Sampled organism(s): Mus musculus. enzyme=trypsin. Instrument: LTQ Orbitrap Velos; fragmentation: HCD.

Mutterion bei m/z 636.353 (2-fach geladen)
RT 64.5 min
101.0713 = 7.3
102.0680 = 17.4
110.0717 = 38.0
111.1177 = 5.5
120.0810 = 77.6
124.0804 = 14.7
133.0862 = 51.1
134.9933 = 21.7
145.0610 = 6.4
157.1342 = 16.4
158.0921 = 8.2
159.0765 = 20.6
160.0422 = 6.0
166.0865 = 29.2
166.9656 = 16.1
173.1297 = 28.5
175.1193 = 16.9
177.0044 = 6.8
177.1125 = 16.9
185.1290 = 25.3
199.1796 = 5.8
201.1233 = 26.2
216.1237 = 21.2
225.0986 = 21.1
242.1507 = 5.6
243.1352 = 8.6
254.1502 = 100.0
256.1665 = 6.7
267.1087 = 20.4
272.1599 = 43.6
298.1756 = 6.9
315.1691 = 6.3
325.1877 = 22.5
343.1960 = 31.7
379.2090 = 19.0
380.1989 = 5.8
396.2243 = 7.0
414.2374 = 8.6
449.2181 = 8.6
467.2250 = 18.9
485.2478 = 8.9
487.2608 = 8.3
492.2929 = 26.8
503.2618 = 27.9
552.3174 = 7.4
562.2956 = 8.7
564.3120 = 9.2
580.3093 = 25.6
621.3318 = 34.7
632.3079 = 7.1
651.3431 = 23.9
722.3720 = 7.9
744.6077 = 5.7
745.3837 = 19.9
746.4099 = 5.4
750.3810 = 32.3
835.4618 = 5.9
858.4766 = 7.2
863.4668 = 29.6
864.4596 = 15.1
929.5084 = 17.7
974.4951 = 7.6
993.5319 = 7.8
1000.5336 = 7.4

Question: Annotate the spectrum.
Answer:
m/z 110.0717: imm H
m/z 120.0810: imm F
m/z 157.1342: internal-LA-CO
m/z 159.0765: b_2
m/z 166.0865: y_1
m/z 173.1297: internal-SL-CO
m/z 185.1290: internal-LA
m/z 201.1233: internal-SL
m/z 225.0986: internal-HS
m/z 243.1352: internal-LE
m/z 254.1502: b_3-H2O
m/z 256.1665: internal-LAA
m/z 267.1087: internal-EH
m/z 272.1599: b_3
m/z 325.1877: b_4-H2O
m/z 343.1960: b_4
m/z 396.2243: b_5-H2O
m/z 414.2374: b_5
m/z 467.2250: internal-LEHS
m/z 485.2478: y_4-H2O
m/z 503.2618: y_4
m/z 632.3079: y_5
m/z 745.3837: y_6
m/z 858.4766: y_7
m/z 929.5084: y_8
m/z 993.5319: b_10
m/z 1000.5336: y_9

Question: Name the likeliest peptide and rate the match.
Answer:
#1 ASLAAILEHSLF [99%]

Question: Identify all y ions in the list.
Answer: y1, y4, y5, y6, y7, y8 and y9.

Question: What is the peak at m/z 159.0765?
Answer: m/z 159.0765 is b_2: the first 2 residues (AS), charge 1+.

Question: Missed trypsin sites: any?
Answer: No site was missed.